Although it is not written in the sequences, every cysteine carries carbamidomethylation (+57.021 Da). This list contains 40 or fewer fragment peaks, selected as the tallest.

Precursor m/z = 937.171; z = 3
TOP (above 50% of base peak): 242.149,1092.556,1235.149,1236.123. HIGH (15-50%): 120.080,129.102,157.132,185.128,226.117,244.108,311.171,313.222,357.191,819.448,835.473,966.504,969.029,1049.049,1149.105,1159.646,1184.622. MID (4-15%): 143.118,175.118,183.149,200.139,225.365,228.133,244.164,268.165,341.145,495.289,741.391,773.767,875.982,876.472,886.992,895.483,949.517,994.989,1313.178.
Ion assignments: y23^2+ = 1235.149; y20^2+ = 1092.556; b3 = 242.149; y16^2+ = 819.448; y22^2+ = 1184.622; y21^2+ = 1149.105; b2 = 185.128; y19^2+ = 1049.049; imm. F = 120.080; PQ internal = 226.117; b22-H2O^2+ = 1159.646; y10 = 966.504; a2 = 157.132; y18^2+ = 969.029; y25^2+ = 1313.178; AGV internal = 228.133; b6-H2O = 495.289; y17^2+ = 875.982; y8 = 741.391; GPI internal = 268.165; y1 = 175.118
Ranking:
  LAGVTALSCWLPLRASFPQGPIGGANR [99%]
Mods: only the fixed ones; Theoretical neutral mass: 2808.4857 Da; Matched intensity: 63%; Backbone bonds with an ion: 13 of 26; Protein match: Acyl-protein thioesterase 1 (LYPLA1, O75608); Taxon: Homo sapiens; Observed mass: 2808.491 Da

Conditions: The sample was taken from Homo sapiens. Experimental condition: material: primary proximal tubular epithelial cells; method: SILAC spike-in (heavy reference), Q Exactive. The peptide ions were fragmented by HCD.